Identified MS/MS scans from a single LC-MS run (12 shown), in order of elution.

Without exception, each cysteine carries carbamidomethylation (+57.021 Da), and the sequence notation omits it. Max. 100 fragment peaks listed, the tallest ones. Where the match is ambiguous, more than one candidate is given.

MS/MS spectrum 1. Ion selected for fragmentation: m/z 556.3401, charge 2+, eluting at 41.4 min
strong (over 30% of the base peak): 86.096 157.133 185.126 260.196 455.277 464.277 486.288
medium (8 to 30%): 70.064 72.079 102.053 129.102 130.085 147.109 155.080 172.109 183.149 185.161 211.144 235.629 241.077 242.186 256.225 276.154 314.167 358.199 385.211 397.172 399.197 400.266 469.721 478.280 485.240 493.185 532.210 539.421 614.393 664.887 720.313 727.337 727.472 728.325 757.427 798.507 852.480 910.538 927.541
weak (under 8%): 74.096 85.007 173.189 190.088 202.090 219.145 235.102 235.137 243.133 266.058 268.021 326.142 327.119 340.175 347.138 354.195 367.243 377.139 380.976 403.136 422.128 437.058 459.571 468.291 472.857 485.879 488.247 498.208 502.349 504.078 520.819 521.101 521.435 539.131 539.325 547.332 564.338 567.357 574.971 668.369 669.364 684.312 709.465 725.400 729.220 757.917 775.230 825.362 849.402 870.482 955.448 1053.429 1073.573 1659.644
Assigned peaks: y2 +LK at 260.196, y4 +PE at 486.288, y5 +K at 614.393, y6 +L at 727.472, y7 +A at 798.507, y8 +E at 927.541, y8^2 at 464.277, y9^2 +L at 520.819, b2 +AL at 185.126, b3 +E at 314.167, b4 +A at 385.211, b8 at 852.480, y1-H2O at 129.102, y1-NH3 at 130.085, y2-H2O at 242.186, y6-H2O at 709.465, y8-NH3 at 910.538, y8-H2O^2 at 455.277, a2 at 157.133, precursor-H2O^2 at 547.332, int LE at 243.133, imm. P at 70.064, imm. L/I at 86.096, imm. E at 102.053
Sequences that fit:
1) ALEALKPELK	0.99
Calculated monoisotopic mass: 1110.6649 Da; Precursor error: +0.7 ppm; Explained intensity: 49%; Cleavages seen: 7 of 9; Protein: Malate dehydrogenase (L484_015952, W9QNR6); Location: 370-379; Precursor neutral mass: 1110.666 Da

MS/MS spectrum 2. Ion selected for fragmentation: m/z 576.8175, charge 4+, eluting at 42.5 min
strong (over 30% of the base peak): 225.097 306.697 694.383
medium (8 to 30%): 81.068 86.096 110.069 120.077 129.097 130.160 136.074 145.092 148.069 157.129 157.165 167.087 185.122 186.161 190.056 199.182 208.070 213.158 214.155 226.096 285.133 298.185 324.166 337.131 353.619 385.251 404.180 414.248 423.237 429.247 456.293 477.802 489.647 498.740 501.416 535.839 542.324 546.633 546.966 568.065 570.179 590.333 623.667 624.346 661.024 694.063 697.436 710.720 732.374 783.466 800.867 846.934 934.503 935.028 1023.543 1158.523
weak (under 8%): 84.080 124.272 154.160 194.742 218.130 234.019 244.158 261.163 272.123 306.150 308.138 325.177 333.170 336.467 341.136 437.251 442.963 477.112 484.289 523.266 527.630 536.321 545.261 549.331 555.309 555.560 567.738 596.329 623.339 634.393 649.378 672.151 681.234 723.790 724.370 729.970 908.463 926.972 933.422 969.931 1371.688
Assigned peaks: y5^2 at 306.697, y14^3 at 527.630, y15^3 +G at 546.633, y17^2 +VM at 934.503, y17^3 at 623.339, y18^3 +I at 661.024, y19^3 +V at 694.063, b2 +SH at 225.097, b3 +V at 324.166, b4 +I at 437.251, b5 +V at 536.321, b7 +MG at 724.370, b16^2 at 846.934, b20^3 at 710.720, y5-NH3^2 at 298.185, b3-H2O at 306.150, b6-H2O^2 at 325.177, imm. L/I at 86.096, imm. H at 110.069, y15^3 isotope at 546.966, y17^3 isotope at 623.667
Sequences that fit:
1) SHVIVMGATNRPNSIDPALRR	0.90
Calculated monoisotopic mass: 2303.2281 Da; Precursor error: +5.6 ppm; Explained intensity: 34%; Cleavages seen: 8 of 20; Protein: Cell division cycle protein 48-like protein (L484_014570, W9RIC2); Location: 352-372; Precursor neutral mass: 2303.241 Da

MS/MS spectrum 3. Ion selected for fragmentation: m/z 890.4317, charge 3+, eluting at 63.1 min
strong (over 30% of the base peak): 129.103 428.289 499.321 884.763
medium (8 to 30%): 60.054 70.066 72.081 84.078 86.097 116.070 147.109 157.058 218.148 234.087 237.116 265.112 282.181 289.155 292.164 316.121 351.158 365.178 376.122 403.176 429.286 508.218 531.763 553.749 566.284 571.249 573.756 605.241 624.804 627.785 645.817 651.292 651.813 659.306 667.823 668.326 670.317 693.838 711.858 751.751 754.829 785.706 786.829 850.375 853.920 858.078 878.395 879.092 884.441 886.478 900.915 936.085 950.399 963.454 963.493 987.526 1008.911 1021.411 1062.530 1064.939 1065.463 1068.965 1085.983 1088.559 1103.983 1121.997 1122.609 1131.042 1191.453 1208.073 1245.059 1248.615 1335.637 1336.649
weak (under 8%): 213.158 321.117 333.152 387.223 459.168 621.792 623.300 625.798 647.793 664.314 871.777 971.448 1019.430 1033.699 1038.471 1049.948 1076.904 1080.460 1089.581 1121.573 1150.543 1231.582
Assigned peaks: y2 +AK at 218.148, y4 +PL at 428.289, y5 +A at 499.321, y8 +NCL at 886.478, y9 +T at 987.526, y10 +T at 1088.559, y11 +C at 1248.615, y11^2 at 624.804, y12 +S at 1335.637, y12^2 at 668.326, y16^2 at 853.920, b7 at 850.375, b8 +I at 963.454, b9 +V at 1062.530, b9^2 at 531.763, b12^2 +SNA at 667.823, b19^2 at 1085.983, y1-H2O at 129.103, y11-NH3 at 1231.582, b10-H2O^2 at 566.284, b11-H2O^2 at 623.300, b12-NH3^2 at 659.306, precursor-H2O^3 at 884.441, precursor-NH3^3 at 884.763, int LAP at 282.181, int PNMDI at 571.249, int PNMDIV at 670.317, imm. P at 70.066, imm. V at 72.081, imm. L/I at 86.097, y12 isotope at 1336.649
Sequences that fit:
1) TYKPNMDIVSNASCTTNCLAPLAK	0.90
Calculated monoisotopic mass: 2668.2659 Da; Precursor error: +2.8 ppm; Explained intensity: 45%; Cleavages seen: 11 of 23; Protein: Glyceraldehyde-3-phosphate dehydrogenase (L484_023933, W9R0D7); Location: 240-263; Precursor neutral mass: 2668.273 Da

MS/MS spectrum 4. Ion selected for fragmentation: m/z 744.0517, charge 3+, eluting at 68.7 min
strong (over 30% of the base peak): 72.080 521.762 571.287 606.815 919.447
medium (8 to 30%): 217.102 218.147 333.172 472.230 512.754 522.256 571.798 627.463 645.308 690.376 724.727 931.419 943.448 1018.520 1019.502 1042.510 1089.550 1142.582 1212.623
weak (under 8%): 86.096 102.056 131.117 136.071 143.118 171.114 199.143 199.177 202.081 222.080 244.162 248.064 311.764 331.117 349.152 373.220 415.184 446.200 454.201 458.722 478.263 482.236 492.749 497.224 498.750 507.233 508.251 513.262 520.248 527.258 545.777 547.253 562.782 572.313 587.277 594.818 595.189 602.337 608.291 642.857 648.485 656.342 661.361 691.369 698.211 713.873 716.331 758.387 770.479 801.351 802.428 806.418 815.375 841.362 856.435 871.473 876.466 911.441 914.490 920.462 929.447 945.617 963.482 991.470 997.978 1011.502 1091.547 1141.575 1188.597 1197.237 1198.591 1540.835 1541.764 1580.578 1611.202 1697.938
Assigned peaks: y2 +AK at 218.147, y3 +D at 333.172, y6 +PFI at 690.376, y8 +ND at 919.447, y9 +V at 1018.520, y10 +A at 1089.550, y11^2 +V at 594.818, b2 +VA at 171.114, b9 at 943.448, b9^2 at 472.230, b10 +V at 1042.510, b10^2 at 521.762, b11 +V at 1141.575, b11^2 at 571.287, b12 +A at 1212.623, b12^2 at 606.815, b13^2 +V at 656.342, b10-H2O^2 at 512.754, b11-NH3^2 at 562.782, b19-H2O^2 at 997.978, a2 at 143.118, int VV at 199.143, imm. V at 72.080, imm. L/I at 86.096, b11 isotope at 1142.582
Sequences that fit:
1) VAASRDDIDVVAVNDPFIDAK	0.90
Calculated monoisotopic mass: 2229.1277 Da; Precursor error: +2.5 ppm; Explained intensity: 53%; Cleavages seen: 9 of 20; Protein: Glyceraldehyde-3-phosphate dehydrogenase (L484_023933, W9R0D7); Location: 121-141; Precursor neutral mass: 2229.133 Da

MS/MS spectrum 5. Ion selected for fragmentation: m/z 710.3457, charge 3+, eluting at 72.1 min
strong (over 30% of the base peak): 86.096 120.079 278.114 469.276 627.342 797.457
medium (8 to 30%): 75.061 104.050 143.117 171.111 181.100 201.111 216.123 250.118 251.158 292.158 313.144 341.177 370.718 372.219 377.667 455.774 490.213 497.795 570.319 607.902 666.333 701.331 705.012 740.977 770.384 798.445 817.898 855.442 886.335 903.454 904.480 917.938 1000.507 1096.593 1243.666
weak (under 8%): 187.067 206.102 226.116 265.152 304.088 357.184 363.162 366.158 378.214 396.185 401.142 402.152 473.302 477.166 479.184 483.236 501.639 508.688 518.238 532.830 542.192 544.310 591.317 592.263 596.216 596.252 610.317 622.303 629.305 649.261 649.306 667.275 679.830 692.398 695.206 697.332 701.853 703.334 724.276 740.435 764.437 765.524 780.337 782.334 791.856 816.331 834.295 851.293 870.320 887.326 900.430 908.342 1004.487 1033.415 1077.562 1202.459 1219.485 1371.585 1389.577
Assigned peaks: y3 +PQK at 372.219, y4 +P at 469.276, y5 +T at 570.319, y6 +G at 627.342, y7 +I at 740.435, y7^2 at 370.718, y8 +G at 797.457, y9^2 +I at 455.774, y11 +GE at 1096.593, y12 +F at 1243.666, b2 +NY at 278.114, b7 at 886.335, b8 +F at 1033.415, b10 +GE at 1219.485, b12 +IG at 1389.577, y6-NH3 at 610.317, y17-NH3^2 at 917.938, b10-NH3 at 1202.459, b12-H2O at 1371.585, a2 at 250.118, int IG-CO at 143.117, int IG at 171.111, imm. L/I at 86.096, imm. M at 104.050, imm. F at 120.079
Sequences that fit:
1) NYMDAQYFGEIGIGTPPQK	0.90
Calculated monoisotopic mass: 2127.9935 Da; Precursor error: +10.2 ppm; Explained intensity: 46%; Cleavages seen: 10 of 18; Protein: Aspartic proteinase (L484_008067, W9RRG4); Location: 84-102; Precursor neutral mass: 2128.015 Da

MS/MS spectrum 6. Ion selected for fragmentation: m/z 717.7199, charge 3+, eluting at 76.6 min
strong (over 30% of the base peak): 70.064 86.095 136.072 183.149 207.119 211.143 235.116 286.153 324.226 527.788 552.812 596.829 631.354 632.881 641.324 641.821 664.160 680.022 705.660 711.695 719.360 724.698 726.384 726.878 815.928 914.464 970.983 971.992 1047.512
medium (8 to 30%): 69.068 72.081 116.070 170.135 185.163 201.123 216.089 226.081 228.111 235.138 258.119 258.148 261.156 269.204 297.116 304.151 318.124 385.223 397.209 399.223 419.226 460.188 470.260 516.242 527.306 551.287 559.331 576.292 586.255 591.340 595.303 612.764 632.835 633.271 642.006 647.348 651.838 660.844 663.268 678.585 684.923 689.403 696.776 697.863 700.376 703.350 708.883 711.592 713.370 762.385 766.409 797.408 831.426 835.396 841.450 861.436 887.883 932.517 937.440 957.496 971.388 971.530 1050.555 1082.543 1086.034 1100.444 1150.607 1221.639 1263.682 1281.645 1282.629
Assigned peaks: y4 at 576.292, y9 at 1047.512, y11 +PH at 1281.645, y11^2 at 641.324, y12^2 +L at 697.863, y13^2 +G at 726.384, y15^2 +AA at 797.408, y17^2 +FS at 914.464, y19^3 +PL at 680.022, b2 +IP at 211.143, b3 +L at 324.226, b11^2 at 552.812, b13^2 +SE at 660.844, y2-NH3 at 318.124, b13-H2O^2 at 651.838, a2 at 183.149, int LFSA at 419.226, imm. P at 70.064, imm. L/I at 86.095
Sequences that fit:
1) IPLFSAAGLPHSEIAAQICR	0.90
Calculated monoisotopic mass: 2150.1306 Da; Precursor error: +3.4 ppm; Explained intensity: 28%; Cleavages seen: 10 of 19; Protein: V-type proton ATPase subunit (L484_006060, W9QL95); Location: 241-260; Precursor neutral mass: 2150.138 Da

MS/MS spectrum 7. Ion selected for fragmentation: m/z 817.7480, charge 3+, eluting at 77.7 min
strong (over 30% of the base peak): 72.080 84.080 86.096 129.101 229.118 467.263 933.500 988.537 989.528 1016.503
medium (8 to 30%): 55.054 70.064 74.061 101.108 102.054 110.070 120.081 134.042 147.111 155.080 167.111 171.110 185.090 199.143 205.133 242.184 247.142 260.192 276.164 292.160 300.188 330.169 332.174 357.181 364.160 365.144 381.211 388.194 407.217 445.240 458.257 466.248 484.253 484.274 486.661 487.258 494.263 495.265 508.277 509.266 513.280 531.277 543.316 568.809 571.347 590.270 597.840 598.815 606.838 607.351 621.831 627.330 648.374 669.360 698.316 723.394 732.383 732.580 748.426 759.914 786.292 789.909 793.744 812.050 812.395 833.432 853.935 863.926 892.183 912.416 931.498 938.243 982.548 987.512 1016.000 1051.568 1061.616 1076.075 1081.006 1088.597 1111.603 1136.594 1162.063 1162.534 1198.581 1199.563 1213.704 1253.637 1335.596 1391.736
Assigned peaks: y1 +K at 147.111, y1^2 at 74.061, y3 +CG at 364.160, y11 at 1335.596, y18^2 at 1016.000, y20^2 +YE at 1162.063, b2 +KY at 292.160, b6 at 732.383, b9^2 +GVE at 509.266, b11 +VH at 1253.637, b11^2 at 627.330, b14^2 +PLD at 789.909, b17^2 +FFT at 987.512, y1-H2O at 129.101, b13-H2O^2 at 723.394, a1 at 101.108, precursor-NH3^3 at 812.050, imm. P at 70.064, imm. V at 72.080, imm. K-NH3 at 84.080, imm. L/I at 86.096, imm. E at 102.054, imm. H at 110.070, imm. F at 120.081
Sequences that fit:
1) KYEPTIGVEVHPLDFFTNCGK	0.90
Calculated monoisotopic mass: 2450.1940 Da; Precursor error: +11.5 ppm; Explained intensity: 33%; Cleavages seen: 11 of 20; Protein: GTP-binding nuclear protein (L484_025645, W9RXL6); Location: 122-142; Precursor neutral mass: 2450.222 Da

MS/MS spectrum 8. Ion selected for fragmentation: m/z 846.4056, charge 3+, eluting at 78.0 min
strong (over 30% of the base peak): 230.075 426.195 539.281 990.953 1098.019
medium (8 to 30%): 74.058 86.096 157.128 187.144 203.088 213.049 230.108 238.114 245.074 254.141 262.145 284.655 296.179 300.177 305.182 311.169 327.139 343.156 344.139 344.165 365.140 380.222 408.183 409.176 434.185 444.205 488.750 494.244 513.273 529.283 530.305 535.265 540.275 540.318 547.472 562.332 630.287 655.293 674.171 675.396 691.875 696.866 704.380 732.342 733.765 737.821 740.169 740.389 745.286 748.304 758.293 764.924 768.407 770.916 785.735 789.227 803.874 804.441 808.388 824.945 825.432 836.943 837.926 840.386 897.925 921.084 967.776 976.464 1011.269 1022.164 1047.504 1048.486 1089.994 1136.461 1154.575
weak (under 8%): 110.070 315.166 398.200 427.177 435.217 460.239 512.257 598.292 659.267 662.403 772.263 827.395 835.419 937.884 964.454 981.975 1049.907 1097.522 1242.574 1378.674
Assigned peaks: y3 +ASK at 305.182, y6 +IKE at 675.396, y7 +E at 804.441, y8^2 +D at 460.239, y9^2 +G at 488.750, y15^2 at 803.874, y17^2 +TS at 897.925, y18^2 +W at 990.953, y19^2 +L at 1047.504, y20^2 +T at 1098.019, y21^2 +L at 1154.575, b2 +DN at 230.075, b3 +L at 343.156, b4 +T at 444.205, y12-H2O^2 at 630.287, b2-NH3 at 213.049, b4-H2O at 426.195, b4-NH3 at 427.177, b5-H2O at 539.281, b5-NH3 at 540.275, b7-NH3 at 827.395, a3 at 315.166, precursor-H2O^3 at 840.386, imm. L/I at 86.096
Sequences that fit:
1) DNLTLWTSDITDDAGDEIKEASK	0.99
Calculated monoisotopic mass: 2536.1817 Da; Precursor error: +5.2 ppm; Explained intensity: 39%; Cleavages seen: 11 of 22; Protein: 14-3-3 protein 4 (L484_008661, W9RXJ7); Location: 331-353; Precursor neutral mass: 2536.195 Da

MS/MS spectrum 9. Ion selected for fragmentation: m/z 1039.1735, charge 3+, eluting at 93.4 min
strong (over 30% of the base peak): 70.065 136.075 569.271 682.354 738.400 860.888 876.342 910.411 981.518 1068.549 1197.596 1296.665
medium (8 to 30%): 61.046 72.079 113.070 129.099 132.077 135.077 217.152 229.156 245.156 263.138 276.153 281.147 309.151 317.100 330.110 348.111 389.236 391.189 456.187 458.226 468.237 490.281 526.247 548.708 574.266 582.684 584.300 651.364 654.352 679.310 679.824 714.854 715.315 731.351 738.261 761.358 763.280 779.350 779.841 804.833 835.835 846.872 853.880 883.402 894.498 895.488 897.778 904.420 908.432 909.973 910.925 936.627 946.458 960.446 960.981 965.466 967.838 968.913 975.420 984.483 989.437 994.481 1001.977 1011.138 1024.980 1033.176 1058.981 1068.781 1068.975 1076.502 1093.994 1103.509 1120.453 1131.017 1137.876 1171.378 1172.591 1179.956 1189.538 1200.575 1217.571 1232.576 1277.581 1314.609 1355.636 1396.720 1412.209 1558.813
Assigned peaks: y2 +EK at 276.153, y3 +I at 389.236, y4 +T at 490.281, y6 +FT at 738.400, y8 +GV at 894.498, y9 +S at 981.518, y10 +S at 1068.549, y11 +E at 1197.596, y12 +V at 1296.665, y14 +YV at 1558.813, y22^2 at 1217.571, b5 at 569.271, b6 +I at 682.354, b8 +PW at 965.466, b12^2 at 679.310, b14^2 +AE at 779.350, b15^2 +Y at 860.888, b16^2 +V at 910.411, b22^2 at 1189.538, b19-H2O^2 at 1058.981, b21-H2O^2 at 1131.017, b25-NH3^2 at 1355.636, a6 at 654.352, precursor-H2O^3 at 1033.176, int YV at 263.138, int PWGD at 456.187, imm. P at 70.065, imm. V at 72.079, imm. Y at 136.075
Sequences that fit:
1) RDPAEIPWGDYGAEYVVESSGVFTTIEK	0.99
Calculated monoisotopic mass: 3114.4822 Da; Precursor error: +5.3 ppm; Explained intensity: 44%; Cleavages seen: 15 of 27; Protein: Glyceraldehyde-3-phosphate dehydrogenase (L484_023933, W9R0D7); Location: 181-208; Precursor neutral mass: 3114.499 Da

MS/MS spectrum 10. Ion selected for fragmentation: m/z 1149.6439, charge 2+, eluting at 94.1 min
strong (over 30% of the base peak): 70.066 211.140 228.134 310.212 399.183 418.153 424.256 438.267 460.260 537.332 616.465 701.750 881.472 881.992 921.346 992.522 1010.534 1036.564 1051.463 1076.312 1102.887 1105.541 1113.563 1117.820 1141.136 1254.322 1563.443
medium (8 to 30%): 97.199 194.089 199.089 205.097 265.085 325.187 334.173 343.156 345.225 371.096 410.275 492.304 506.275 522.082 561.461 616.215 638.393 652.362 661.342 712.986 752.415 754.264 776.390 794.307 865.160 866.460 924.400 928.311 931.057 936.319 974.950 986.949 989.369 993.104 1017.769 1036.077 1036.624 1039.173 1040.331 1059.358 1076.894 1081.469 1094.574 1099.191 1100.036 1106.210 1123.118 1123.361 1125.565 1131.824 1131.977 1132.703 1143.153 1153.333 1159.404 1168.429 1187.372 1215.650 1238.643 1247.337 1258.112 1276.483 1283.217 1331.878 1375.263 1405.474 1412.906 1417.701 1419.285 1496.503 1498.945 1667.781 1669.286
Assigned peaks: y3 +VAR at 345.225, y4 +D at 460.260, y9 at 1010.534, y10 +D at 1125.565, y11 +I at 1238.643, y16^2 at 881.472, y19^2 +PLV at 1036.077, b2 +IN at 228.134, b3 +P at 325.187, b4 +L at 438.267, b5 +V at 537.332, y9-H2O at 992.522, a4 at 410.275, precursor-NH3^2 at 1141.136, int PLV at 310.212, int NPLV at 424.256, imm. P at 70.066
Sequences that fit:
1) INPLVPVDLVIDHSVQVDVAR	0.90
Calculated monoisotopic mass: 2297.2743 Da; Precursor error: -0.5 ppm; Explained intensity: 30%; Cleavages seen: 9 of 20; Precursor neutral mass: 2297.273 Da

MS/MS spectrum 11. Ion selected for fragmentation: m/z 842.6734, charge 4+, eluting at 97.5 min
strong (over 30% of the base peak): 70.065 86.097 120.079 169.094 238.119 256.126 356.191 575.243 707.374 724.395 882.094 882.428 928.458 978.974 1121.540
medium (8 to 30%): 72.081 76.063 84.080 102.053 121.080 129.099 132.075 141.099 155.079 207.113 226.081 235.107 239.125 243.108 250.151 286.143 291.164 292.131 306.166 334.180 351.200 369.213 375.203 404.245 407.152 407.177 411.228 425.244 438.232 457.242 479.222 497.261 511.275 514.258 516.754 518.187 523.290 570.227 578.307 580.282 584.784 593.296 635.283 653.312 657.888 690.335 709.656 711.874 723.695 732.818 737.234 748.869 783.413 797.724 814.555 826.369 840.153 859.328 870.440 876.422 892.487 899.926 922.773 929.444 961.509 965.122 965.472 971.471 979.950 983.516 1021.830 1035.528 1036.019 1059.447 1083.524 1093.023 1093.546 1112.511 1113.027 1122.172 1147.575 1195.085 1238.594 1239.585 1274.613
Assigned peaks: y3 +SGK at 291.164, y4 +L at 404.245, y7 +HNQ at 783.413, y8 +S at 870.440, y9 +L at 983.516, y12^2 +YLY at 711.874, y15^2 +DNF at 899.926, y16^2 +G at 928.458, y17^2 +T at 978.974, y18^2 +L at 1035.528, y19^2 +D at 1093.023, y20^2 +G at 1121.540, y21^2 +F at 1195.085, y22^2 +S at 1238.594, y24^3 +PA at 882.094, b2 +NQ at 243.108, b3 +L at 356.191, b4 +T at 457.242, b5 +G at 514.258, b7 +PI at 724.395, b9 +PA at 892.487, y20-NH3^2 at 1113.027, b2-NH3 at 226.081, b6-H2O at 593.296, b7-NH3 at 707.374, b10-H2O at 961.509, int GP at 155.079, int SF-CO at 207.113, int SF at 235.107, int TGP-H2O at 238.119, int TGP at 256.126, int SFG at 292.131, int LTGP at 369.213, int SFGD at 407.152, int PASFGD at 575.243, imm. P at 70.065, imm. K-NH3 at 84.080, imm. L/I at 86.097, imm. F at 120.079, imm. F isotope at 121.080, int TGP-H2O isotope at 239.125, y24^3 isotope at 882.428
Sequences that fit:
1) NQLTGPIPASFGDLTGDNFYLYLSHNQLSGK	0.99
Calculated monoisotopic mass: 3366.6521 Da; Precursor error: +3.7 ppm; Explained intensity: 61%; Cleavages seen: 19 of 30; Protein: Polygalacturonase inhibitor (L484_028061, W9SWB8); Location: 177-207; Precursor neutral mass: 3366.664 Da

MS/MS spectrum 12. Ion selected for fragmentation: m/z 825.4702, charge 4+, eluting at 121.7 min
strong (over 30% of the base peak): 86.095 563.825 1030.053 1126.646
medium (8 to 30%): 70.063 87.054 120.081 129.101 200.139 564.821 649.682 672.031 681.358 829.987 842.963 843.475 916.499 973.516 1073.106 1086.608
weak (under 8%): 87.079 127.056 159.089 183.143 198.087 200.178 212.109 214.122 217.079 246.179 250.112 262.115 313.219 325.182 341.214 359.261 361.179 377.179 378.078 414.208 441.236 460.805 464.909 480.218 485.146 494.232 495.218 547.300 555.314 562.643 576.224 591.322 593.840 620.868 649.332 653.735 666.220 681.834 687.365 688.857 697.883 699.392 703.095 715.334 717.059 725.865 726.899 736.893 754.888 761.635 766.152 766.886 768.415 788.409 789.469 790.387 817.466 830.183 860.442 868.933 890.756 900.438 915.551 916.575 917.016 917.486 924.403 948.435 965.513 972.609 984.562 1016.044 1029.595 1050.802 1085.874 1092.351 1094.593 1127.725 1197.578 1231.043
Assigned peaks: y2 +VK at 246.179, y3 +L at 359.261, y8 at 915.551, y9 +N at 1029.595, y10 +P at 1126.646, y10^2 at 563.825, b7 at 817.466, b9^2 +LY at 547.300, b14^2 at 842.963, b15^2 +F at 916.499, b16^2 +N at 973.516, b17^2 +L at 1030.053, b18^2 +L at 1086.608, y1-H2O at 129.101, y10-NH3^2 at 555.314, y19-NH3^2 at 1094.593, int LNHE at 494.232, imm. P at 70.063, imm. L/I at 86.095, imm. N at 87.054, imm. F at 120.081
Sequences that fit:
1) LPLNHEILYHLQNVFNLLPNLNISELVK via the M+1 peak	0.90
Calculated monoisotopic mass: 3296.8285 Da; Explained intensity: 47%; Cleavages seen: 11 of 27; Precursor neutral mass: 3297.852 Da (M+1 peak)

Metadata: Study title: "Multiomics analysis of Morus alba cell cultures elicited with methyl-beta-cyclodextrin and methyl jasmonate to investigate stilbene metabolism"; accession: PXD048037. The biological material was derived from Morus alba. Sample details: material: suspension culture cells; extract: total protein, phenol extraction, tryptic digest; time: 72 h. Digestion protease: trypsin. Instrument: 6550 iFunnel Q-TOF LC/MS; fragmentation: CID.